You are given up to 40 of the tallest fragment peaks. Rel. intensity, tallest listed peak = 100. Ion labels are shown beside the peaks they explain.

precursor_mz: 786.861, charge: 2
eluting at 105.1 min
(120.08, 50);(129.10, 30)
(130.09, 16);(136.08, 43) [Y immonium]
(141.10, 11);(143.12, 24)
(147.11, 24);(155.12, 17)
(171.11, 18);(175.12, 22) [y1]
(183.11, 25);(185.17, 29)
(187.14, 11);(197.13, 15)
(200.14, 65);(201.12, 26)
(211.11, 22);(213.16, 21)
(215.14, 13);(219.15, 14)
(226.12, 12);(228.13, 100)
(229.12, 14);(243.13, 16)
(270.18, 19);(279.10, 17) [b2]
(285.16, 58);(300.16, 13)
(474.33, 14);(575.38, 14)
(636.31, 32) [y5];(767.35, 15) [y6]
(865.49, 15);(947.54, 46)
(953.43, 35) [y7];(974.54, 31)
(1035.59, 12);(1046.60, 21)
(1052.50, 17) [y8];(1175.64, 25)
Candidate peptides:
#1 YDIEVWMPSYNR - very high
Modifications: none
Molecular formula: C72H101N17O21S
Explained intensity: 18%
Bonds covered: 6 of 11
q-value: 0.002

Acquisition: Experimental condition: organism: Clostridium kluyveri-dominated enrichment culture; material: cell pellet; medium: mineral medium. Digestion enzyme: trypsin. Measured on Q Exactive (HCD).